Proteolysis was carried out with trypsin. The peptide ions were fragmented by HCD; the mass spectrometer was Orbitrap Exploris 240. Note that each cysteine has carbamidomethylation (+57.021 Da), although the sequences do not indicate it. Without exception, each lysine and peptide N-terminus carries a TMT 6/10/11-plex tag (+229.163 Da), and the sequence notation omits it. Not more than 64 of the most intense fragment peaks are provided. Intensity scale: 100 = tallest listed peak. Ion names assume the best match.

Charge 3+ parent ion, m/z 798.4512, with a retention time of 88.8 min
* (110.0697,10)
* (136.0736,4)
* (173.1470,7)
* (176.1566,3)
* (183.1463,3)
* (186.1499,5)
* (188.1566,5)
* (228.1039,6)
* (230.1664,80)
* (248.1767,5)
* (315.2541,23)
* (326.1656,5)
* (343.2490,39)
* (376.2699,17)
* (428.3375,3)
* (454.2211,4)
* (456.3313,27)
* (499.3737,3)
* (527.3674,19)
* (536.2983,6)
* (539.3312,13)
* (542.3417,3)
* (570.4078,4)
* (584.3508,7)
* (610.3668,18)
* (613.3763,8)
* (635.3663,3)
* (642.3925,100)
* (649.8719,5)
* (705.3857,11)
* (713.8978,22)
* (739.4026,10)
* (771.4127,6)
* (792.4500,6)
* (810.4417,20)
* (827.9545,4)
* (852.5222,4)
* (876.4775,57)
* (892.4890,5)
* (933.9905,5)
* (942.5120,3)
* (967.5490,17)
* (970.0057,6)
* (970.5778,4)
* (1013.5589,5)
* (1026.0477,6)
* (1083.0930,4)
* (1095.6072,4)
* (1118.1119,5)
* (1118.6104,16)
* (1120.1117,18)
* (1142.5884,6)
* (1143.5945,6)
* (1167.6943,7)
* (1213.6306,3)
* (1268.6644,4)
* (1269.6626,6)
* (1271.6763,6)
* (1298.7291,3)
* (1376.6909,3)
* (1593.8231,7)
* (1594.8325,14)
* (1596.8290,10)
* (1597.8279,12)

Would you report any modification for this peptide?
None to report.

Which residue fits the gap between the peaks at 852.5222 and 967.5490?
Spacing 115.0268 -> aspartate (D), residue mass 115.0269.

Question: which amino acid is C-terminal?
K = lysine.

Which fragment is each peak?
376.2699 y1 +K, 539.3312 y2 +Y, 610.3668 y3 +A, 739.4026 y4 +E, 810.4417 y5 +A, 1167.6943 y6 +K, 584.3508 y6++, 1298.7291 y7 +M, 649.8719 y7++, 713.8978 y8++ +Q, 771.4127 y9++ +D, 827.9545 y10++ +L, 876.4775 y11++ +P, 933.9905 y12++ +D, 1026.0477 y14++ +LA, 343.2490 b1 +I, 456.3313 b2 +L, 527.3674 b3 +A, 642.3925 b4 +D, 852.5222 b6 +PL, 967.5490 b7 +D, 1095.6072 b8 +Q, 792.4500 b10++ +MK, 892.4890 b12++ +AE, 705.3857 y8-NH3++, 315.2541 a1, 428.3375 a2, 499.3737 a3, 326.1656 internal DPL, 454.2211 internal PLDQ, 942.5120 internal PLDQMK, 136.0736 imm Y, 230.1664 cleaved tag

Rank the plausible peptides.
1) ILADPLDQMKAEAYK - high

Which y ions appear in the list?
y1, y2, y3, y4, y5, y6, y7, y8, y9, y10, y11, y12 and y14.

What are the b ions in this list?
b1, b2, b3, b4, b6, b7, b8, b10 and b12.